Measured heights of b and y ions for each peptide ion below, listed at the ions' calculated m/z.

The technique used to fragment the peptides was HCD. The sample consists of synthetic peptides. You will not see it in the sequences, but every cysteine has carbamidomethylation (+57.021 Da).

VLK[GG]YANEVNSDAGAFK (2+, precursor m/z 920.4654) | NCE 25
[147.113,5] y1;[213.160,5] b2;[294.181,11] y2;
[365.218,3] y3;[422.240,13] y4;[455.298,63] b3;
[493.277,18] y5;[608.304,5] y6;[618.361,23] b4;
[689.398,20] b5;[695.336,12] y7;[803.441,8] b6;
[809.379,35] y8;[814.389,100] y14++;[870.931,23] y15++;
[908.447,29] y9;[932.484,11] b7;[1031.552,11] b8;
[1037.490,27] y10;[1145.595,3] b9;[1151.533,51] y11;
[1222.570,73] y12;[1347.654,5] b11;[1385.633,95] y13;
[1546.750,3] b14;[1627.771,4] y14

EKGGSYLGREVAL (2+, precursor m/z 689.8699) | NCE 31
[132.102,6] y1;[203.139,11] y2;[258.145,7] b2;
[315.166,9] b3;[372.188,3] b4;[459.220,2] b5;
[539.270,5] b10++;[587.351,3] y5;[588.804,13] b11++;
[624.323,17] b12++;[625.349,30] y12++;[644.373,36] y6;
[757.457,24] y7;[920.520,22] y8;[1007.552,13] y9;
[1064.573,19] y10;[1121.595,100] y11;[1176.601,3] b11

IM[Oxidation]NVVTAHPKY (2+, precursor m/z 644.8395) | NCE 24
[182.081,39] y1;[261.127,74] b2;[310.176,19] y2;
[375.170,37] b3;[407.229,71] y3;[474.238,38] b4;
[544.288,17] y4;[554.303,24] b10++;[573.307,8] b5;
[588.298,49] y10++;[615.325,13] y5;[716.373,56] y6;
[815.441,100] y7;[882.450,31] b8;[914.509,22] y8;
[1028.552,89] y9

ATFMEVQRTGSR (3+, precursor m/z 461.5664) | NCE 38
[173.092,16] b2;[175.119,18] y1;[262.151,3] y2;
[288.664,3] y5++;[319.172,8] y3;[352.694,6] y6++;
[402.228,35] y7++;[420.220,15] y4;[466.749,53] y8++;
[532.269,100] y9++;[532.763,47] b9++;[605.803,80] y10++;
[656.327,12] y11++;[704.380,1] y6;[803.448,1] y7;
[932.491,1] y8